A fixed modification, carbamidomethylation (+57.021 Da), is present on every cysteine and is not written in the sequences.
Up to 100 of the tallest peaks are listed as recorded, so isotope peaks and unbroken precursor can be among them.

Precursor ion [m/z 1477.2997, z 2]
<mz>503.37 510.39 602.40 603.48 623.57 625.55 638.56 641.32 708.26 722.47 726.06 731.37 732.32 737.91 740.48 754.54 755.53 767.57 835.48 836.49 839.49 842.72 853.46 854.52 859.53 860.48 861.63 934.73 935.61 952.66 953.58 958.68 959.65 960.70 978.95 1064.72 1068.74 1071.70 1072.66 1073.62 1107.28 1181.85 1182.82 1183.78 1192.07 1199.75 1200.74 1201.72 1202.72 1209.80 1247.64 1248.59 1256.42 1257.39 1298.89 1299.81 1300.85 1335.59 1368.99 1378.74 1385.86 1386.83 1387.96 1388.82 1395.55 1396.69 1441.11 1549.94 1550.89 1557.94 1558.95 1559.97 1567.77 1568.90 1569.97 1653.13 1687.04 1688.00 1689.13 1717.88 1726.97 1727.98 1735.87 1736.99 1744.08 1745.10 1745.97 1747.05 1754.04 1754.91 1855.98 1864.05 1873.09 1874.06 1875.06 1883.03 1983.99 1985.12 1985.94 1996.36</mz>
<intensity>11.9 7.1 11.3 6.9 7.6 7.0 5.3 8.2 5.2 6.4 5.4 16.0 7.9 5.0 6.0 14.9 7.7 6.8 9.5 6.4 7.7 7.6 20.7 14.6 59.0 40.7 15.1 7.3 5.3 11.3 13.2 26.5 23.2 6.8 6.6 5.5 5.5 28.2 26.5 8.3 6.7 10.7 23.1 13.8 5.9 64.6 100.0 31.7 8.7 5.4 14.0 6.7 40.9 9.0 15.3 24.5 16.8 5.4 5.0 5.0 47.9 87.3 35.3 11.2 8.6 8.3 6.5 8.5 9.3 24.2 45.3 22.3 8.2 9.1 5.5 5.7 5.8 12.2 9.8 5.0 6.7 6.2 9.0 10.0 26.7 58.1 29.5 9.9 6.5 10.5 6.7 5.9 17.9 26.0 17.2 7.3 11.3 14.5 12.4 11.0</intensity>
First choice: ILTDPTLVVQEGETASVQ[Deamidated]LVQEVLQSR
Match confidence: low
Alternatives: ILTDPTLVVQEGETASVQLVQ[Deamidated]EVLQSR (very low)
Peak identities, taking the likeliest candidate: 503.37 y4; 602.40 y5; 731.37 y6; 859.53 y7; 958.68 y8; 1071.70 y9; 1200.74 y10; 1299.81 y11; 1386.83 y12; 1558.95 y14; 1688.00 y15; 1745.10 y16; 1874.06 y17; 1256.42 y23(2+); 641.32 b6; 754.54 b7; 853.46 b8; 952.66 b9; 1209.80 b11; 1567.77 b15; 1754.04 b17; 1883.03 b18; 1726.97 y16-H2O; 1855.98 y17-H2O; 934.73 b9-H2O; 1378.74 b13-NH3; 1549.94 b15-H2O; 1550.89 b15-NH3; 835.48 b8-H2O or y15-H2O(2+); 732.32 y6 iso1; 755.53 b7 iso1; 854.52 b8 iso1; 860.48 y7 iso1; 1201.72 y10 iso1; 1300.85 y11 iso1; 1387.96 y12 iso1; 1559.97 y14 iso1; 1568.90 b15 iso1; 1689.13 y15 iso1; 1745.97 y16 iso1; 1875.06 y17 iso1

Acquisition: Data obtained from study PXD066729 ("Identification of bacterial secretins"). Conditions of this sample: organism: Limnospira platensis (Arthrospira platensis); material: cell envelope. Proteolytic enzyme: trypsin. The peptide ions were fragmented by CID; the mass spectrometer was LTQ Orbitrap Elite. The fragment scans are low resolution (about ±0.5 m/z).